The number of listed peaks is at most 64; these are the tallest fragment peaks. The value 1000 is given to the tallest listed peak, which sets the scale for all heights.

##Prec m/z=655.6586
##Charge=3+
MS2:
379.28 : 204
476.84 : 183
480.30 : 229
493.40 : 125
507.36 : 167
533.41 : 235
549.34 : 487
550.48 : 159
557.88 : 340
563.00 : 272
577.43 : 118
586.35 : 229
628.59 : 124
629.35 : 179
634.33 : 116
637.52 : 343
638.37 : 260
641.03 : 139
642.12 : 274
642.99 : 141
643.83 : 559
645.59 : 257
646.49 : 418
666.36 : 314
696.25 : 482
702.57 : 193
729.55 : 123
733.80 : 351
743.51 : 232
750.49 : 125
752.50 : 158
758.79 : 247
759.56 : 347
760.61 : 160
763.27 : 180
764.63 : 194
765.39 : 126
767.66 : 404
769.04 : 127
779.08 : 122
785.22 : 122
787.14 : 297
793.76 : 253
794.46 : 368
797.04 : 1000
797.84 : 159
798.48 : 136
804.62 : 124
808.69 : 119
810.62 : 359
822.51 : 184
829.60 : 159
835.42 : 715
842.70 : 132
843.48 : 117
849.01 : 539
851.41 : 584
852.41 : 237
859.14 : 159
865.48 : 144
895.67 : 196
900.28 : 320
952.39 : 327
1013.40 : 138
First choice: NKEGDWGIITGQWTGFR (confidence 0.99)
Formula: C89H129N25O26
Calculated mass: 1963.9541 Da
Error: -0.0 ppm
Matched intensity: 29%
Backbone bonds with an ion: 9 of 16
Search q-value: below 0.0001
Precursor neutral mass: 1963.954 Da
Order not fixed by the main ion series: N1-G4, D5-I8, F16-R17
Peak identities:
m/z 379.28: y3
m/z 480.30: y4
m/z 666.36: y5
m/z 794.46: y6
m/z 851.41: y7
m/z 952.39: y8
m/z 476.84: y8++
m/z 533.41: y9++
m/z 769.04: y13++
m/z 900.28: b8
m/z 1013.40: b9
m/z 507.36: b9++
m/z 557.88: b10++
m/z 586.35: b11++
m/z 743.51: b13++
m/z 793.76: b14++
m/z 822.51: b15++
m/z 852.41: y7 isotope

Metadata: Organism(s): Magallana gigas. Recorded for this sample: material: gill mitochondria; extract: phosphoprotein-enriched mitochondrial proteins. The proteins had been digested by trypsin. Fragment m/z values are accurate only to about 0.5.